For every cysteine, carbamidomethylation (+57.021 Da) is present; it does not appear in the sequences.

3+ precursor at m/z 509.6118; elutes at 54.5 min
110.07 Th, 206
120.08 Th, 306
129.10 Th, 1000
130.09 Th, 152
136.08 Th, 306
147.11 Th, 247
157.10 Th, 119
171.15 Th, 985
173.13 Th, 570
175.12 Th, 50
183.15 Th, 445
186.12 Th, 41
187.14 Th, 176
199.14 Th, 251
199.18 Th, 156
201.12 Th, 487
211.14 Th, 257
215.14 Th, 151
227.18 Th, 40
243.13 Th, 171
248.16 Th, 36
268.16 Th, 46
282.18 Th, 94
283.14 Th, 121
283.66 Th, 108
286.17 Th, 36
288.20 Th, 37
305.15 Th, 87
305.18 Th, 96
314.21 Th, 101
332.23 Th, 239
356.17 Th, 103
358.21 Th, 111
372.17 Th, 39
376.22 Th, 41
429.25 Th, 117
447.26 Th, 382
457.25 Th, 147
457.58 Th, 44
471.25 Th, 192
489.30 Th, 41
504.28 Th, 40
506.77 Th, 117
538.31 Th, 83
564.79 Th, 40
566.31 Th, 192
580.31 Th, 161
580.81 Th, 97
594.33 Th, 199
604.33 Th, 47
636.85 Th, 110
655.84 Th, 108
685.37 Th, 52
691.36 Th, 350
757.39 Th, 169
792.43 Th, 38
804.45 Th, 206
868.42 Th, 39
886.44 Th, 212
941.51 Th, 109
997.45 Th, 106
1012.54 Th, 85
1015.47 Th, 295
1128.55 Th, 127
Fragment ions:
ion	m/z
imm. F	120.08
y1-H2O	129.10
y1-NH3	130.09
imm. Y	136.08
y1	147.11
a2	171.15
b2	199.14
b3-H2O	268.16
b3	286.17
internal SLI	314.21
y3	332.23
internal IEE	372.17
y4-H2O	429.25
y4	447.26
y9^2	564.79
y5	594.33
y11-H2O^2	655.84
y6	757.39
y7-H2O	868.42
y7	886.44
y8-H2O	997.45
y8	1015.47
y9	1128.55
Rank 1: VVSLIEEYFN(deam)GKK
Confidence: 0.99
Mods: deamidation on N10
Theoretical neutral mass: 1525.8028 Da
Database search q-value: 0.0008
Measured neutral mass: 1525.814 Da

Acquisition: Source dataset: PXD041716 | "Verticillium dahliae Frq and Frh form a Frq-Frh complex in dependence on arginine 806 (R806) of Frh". The sample material stems from Verticillium dahliae JR2. Sample details: strain: JR2; material: mycelium; medium: simulated xylem medium (liquid); time: 2 days. Cleavage enzyme: trypsin. For these measurements the instrument was Q Exactive HF and fragmentation was done by HCD.